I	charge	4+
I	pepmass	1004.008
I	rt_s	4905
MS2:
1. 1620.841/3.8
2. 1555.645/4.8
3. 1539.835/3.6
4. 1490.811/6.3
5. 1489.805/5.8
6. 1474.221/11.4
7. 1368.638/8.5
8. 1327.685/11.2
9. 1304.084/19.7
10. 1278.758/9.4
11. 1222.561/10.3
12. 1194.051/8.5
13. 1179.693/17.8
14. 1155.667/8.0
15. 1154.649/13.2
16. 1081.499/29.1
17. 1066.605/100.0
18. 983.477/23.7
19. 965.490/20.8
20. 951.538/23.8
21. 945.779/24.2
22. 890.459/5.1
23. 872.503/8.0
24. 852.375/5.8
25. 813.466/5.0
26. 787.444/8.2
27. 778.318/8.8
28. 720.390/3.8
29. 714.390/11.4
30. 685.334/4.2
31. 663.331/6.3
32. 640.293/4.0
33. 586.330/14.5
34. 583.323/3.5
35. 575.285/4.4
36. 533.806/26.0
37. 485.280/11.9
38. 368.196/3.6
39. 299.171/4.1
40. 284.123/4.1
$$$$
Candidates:
- EIDERNRPLSDEELDAMFPEGYKVLPPPAGYVPIR: 90%
Modifications: none
Cleavages seen: 9 of 34
Protein match: Splicing factor 3B subunit 1 (Sf3b1, Q99NB9)
Protein positions: 391-425
Species: Mus musculus
Order not shown by the fragments: E1-D11, E12-E20, P28-R35
Annotation: 872.503 is y8, 485.280 is y9++, 1066.605 is y10, 533.806 is y10++, 1179.693 is y11, 1278.758 is y12, 663.331 is b11++, 1194.051 is b20++, 1222.561 is b21++, 1304.084 is b22++, 1474.221 is b25++, 284.123 is int(PEG), 575.285 is int(PEGYK)

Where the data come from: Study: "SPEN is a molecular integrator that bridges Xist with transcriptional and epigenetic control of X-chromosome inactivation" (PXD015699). The material is from Mus musculus. The sample: material: nuclear extract; extract: GFP-trap immunoprecipitate. enzyme=trypsin. The instrument in this experiment was Q Exactive HF-X; ions were fragmented by HCD.